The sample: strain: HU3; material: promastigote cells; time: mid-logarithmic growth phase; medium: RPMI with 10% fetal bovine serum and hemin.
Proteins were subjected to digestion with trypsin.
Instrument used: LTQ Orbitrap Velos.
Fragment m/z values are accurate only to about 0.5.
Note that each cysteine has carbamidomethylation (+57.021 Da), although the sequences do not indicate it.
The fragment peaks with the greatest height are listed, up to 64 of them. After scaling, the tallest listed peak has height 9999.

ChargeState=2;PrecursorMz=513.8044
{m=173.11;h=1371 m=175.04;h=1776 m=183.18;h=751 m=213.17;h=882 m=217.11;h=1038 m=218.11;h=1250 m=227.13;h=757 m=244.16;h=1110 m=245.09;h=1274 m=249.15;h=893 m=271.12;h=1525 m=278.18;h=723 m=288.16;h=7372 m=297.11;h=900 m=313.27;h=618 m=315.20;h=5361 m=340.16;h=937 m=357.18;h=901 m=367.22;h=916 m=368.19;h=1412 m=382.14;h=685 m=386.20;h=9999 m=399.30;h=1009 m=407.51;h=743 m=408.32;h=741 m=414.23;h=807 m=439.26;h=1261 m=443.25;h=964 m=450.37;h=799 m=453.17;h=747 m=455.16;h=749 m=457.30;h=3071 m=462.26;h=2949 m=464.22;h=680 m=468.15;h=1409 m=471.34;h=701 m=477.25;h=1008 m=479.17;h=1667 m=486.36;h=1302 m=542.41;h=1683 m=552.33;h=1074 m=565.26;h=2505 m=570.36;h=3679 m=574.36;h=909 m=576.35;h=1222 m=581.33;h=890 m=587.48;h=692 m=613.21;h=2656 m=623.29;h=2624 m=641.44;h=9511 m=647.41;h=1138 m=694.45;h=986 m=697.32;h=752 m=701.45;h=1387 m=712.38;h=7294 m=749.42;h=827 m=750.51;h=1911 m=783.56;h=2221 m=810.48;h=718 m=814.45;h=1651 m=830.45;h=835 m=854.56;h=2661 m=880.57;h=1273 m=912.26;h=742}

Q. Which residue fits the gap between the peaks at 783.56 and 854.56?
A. The observed gap, 71.00, agrees with the residue mass of alanine (A), 71.04.

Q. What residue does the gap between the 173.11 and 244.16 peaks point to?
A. The spacing of 71.05 matches alanine (A), whose residue mass is 71.04.

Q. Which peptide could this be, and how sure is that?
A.
* TAAAAALAAPAK - 99%

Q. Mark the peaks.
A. 218.11 y2 +AK, 570.36 y6, 641.44 y7 +A, 783.56 y9 +AA, 854.56 y10 +A, 173.11 b2 +TA, 244.16 b3 +A, 880.57 b11, 227.13 b3-NH3, 297.11 b4-H2O, 368.19 b5-H2O, 552.33 b7-H2O, 623.29 b8-H2O, 694.45 b9-H2O, 315.20 y3 or b4, 386.20 b5 or y4, 439.26 b6-H2O or y5-H2O, 457.30 y5 or b6, 712.38 y8 or b9

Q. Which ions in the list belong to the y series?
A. y2, y6, y7, y9 and y10.